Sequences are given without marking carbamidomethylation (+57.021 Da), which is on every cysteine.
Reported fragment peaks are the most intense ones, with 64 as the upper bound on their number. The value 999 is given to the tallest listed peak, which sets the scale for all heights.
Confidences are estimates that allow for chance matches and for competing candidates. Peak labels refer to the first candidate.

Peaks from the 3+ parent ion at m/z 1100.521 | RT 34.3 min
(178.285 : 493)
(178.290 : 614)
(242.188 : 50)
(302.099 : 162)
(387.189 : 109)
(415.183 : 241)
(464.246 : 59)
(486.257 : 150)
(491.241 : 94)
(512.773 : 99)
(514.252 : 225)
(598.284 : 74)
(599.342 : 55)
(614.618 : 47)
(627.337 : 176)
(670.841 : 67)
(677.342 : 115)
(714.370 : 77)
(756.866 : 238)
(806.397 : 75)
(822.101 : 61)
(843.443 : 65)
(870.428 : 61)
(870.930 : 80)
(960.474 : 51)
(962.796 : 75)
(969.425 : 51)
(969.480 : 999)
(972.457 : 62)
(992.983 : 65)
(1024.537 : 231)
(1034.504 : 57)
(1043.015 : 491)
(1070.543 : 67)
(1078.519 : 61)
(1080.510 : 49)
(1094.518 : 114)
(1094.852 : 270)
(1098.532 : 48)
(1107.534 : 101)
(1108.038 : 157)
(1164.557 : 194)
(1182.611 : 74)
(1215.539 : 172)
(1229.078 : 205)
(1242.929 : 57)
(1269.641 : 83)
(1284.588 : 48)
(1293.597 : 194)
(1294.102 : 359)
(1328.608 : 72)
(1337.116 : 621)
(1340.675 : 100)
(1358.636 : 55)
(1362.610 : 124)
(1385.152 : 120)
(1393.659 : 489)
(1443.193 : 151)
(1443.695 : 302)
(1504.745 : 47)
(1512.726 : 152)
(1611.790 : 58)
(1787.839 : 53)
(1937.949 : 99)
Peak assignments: 491.241 is y4; 677.342 is y6 +SV; 464.246 is y8^2 +HL; 1024.537 is y9 +P; 512.773 is y9^2; 1182.611 is y11 +GT; 1269.641 is y12 +S; 1340.675 is y13 +A; 670.841 is y13^2; 1512.726 is y15 +GD; 756.866 is y15^2; 1611.790 is y16 +V; 806.397 is y16^2; 870.428 is y17^2 +Q; 1937.949 is y19 +PT; 969.480 is y19^2; 1043.015 is y20^2 +F; 1107.534 is y21^2 +E; 1164.557 is y22^2 +N; 1229.078 is y23^2 +E; 1293.597 is y24^2 +E; 1337.116 is y25^2 +S; 1393.659 is y26^2 +L; 1443.193 is y27^2 +V; 302.099 is b3 +GED; 415.183 is b4 +I; 514.252 is b5 +V; 627.337 is b6 +L; 714.370 is b7 +S; 972.457 is b9 +EE; 1215.539 is b11 +NE; 1362.610 is b12 +F; 1787.839 is b16; 960.474 is y19-18^2; 1034.504 is y20-17^2; 1098.532 is y21-18^2; 1284.588 is y24-18^2; 1328.608 is y25-17^2; 1385.152 is y26-17^2; 387.189 is a4; 486.257 is a5; 599.342 is a6; 1094.518 is prec-18^3; 1094.852 is prec-17^3; 598.284 is PTQVGD internal; 870.930 is y17^2+i; 1108.038 is y21^2+i; 1294.102 is y24^2+i; 1443.695 is y27^2+i
Call: GEDIVLSEENEFPTQVGDASGTPHLSVGCVR [very strong]
Modified residues: only the fixed ones; Intensity explained: 82%; Bond coverage: 20 of 30; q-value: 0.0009; Protein: USG-1 protein (usg, P08390); Protein's organism: Escherichia coli; Observed mass: 3298.541 Da; Specificity: one end was not made by the enzyme; Order taken from the database: G1-D3, P13-T14, G17-D18, G21-T22, H24-L25, S26-V27, G28-R31

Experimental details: Taxon: Escherichia coli. Cleaved with trypsin. Instrument: Orbitrap Fusion Lumos; fragmentation: HCD.